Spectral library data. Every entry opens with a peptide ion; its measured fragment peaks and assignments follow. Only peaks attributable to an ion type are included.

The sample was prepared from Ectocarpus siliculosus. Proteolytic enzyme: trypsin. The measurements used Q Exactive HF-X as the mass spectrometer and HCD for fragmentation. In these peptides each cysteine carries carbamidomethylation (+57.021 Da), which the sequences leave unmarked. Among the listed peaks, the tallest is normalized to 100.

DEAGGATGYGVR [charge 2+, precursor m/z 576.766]
88.040 8 a1
102.055 7 imm. E
136.076 100 imm. Y
175.119 33 y1
186.087 7 int(AGG)
217.082 51 a2
245.077 69 b2
278.113 14 int(GYG)
316.114 11 b3
551.294 14 y5
652.341 23 y6
723.378 8 y7
780.399 17 y8
837.421 44 y9
908.458 33 y10
Chance of being right: 99%

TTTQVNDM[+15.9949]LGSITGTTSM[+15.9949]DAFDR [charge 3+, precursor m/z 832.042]
175.120 100 y1
185.092 18 b2-H2O
203.102 24 b2
508.250 33 y4
531.281 21 b5
623.276 26 y5
770.305 22 y6
793.343 26 y7-CH4SO
857.342 50 y7
894.393 26 y8-CH4SO
907.381 18 b8
958.394 37 y8
1052.461 41 y10-CH4SO
1059.441 25 y9
1116.462 66 y10
1146.508 22 y21^2+
1153.515 43 y11-CH4SO
1199.493 25 y11-H2O
1217.513 65 y11
Chance of being right: 99%

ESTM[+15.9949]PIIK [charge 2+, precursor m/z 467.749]
70.066 38 imm. P
74.061 36 imm. T
84.045 20 imm. E-H2O
84.081 36 imm. K-NH3
86.097 100 imm. L/I
102.055 47 a1
104.054 12 imm. M
129.103 91 y1-H2O
130.087 38 y1-NH3
147.113 80 y1
183.149 26 int(PI-CO)
189.087 15 a2
199.072 12 b2-H2O
211.144 28 int(PI)
249.091 13 int(TM[+15.9949])
260.197 50 y2
324.230 13 int(PII)
447.155 16 b4-H2O
470.334 81 y4
617.368 13 y5
Chance of being right: 99%

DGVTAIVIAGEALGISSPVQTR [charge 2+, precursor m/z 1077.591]
175.119 25 y1
201.123 9 int(VT)
355.159 13 b4-H2O
426.201 30 b5-H2O
444.207 31 b5
529.295 12 a6
539.279 11 b6-H2O
557.294 42 b6
600.348 31 y5
638.343 12 b7-H2O
656.361 51 b7
687.380 35 y6
769.447 24 b8
774.410 58 y7
840.471 14 b9
887.488 21 y8
944.516 86 y9
1057.599 32 y10
1128.631 38 y11
1314.702 100 y13
1385.737 69 y14
1498.819 55 y15
1597.894 39 y16
Chance of being right: 99%

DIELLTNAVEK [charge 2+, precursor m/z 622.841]
86.097 61 imm. L/I
102.055 27 imm. E
129.103 15 y1-H2O
130.086 7 y1-NH3
147.113 14 y1
201.124 100 a2
215.139 11 int(LT)
229.119 43 b2
243.134 11 int(IE)
358.161 33 b3
471.245 7 b4
661.352 25 y6
774.437 22 y7
887.520 14 y8
1016.563 14 y9
Chance of being right: 99%